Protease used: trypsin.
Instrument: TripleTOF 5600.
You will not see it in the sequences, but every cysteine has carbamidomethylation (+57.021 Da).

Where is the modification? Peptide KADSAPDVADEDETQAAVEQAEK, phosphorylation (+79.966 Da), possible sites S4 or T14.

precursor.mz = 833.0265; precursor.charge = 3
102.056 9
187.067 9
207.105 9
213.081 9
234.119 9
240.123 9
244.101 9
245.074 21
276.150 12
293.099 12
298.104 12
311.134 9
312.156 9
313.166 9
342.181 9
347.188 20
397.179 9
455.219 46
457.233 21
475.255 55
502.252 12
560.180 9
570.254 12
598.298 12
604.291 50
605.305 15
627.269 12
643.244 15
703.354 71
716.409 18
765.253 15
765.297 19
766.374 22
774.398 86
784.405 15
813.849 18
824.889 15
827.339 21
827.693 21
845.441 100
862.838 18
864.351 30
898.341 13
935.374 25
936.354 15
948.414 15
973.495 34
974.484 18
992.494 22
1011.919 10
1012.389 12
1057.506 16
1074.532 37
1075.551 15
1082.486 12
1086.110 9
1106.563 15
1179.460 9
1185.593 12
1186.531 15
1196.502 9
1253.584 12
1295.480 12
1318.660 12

For b8 at 864.351, b9 at 935.374 and y10 at 1074.532, S4 gives a match and placement on T14 gives none. Site assignment: S4 (KADS(ph)APDVADEDETQAAVEQAEK).

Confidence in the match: 99%
Matched peaks: 845.441 = y8, 774.398 = y7, 703.354 = y6, 475.255 = y4, 604.291 = y5, 455.219 = b5-H3PO4, 1074.532 = y10, 973.495 = y9, 864.351 = b8, 935.374 = b9, 766.374 = b8-H3PO4, 827.339 = prec-NH3^3, 457.233 = y4-H2O, 347.188 = y3, 1057.506 = y10-NH3, 276.150 = y2, 1185.593 = y11-H2O, 1011.919 = b19^2, 102.056 = immonium E, 312.156 = PDV internal, 1179.460 = b11, 1196.502 = b12-H3PO4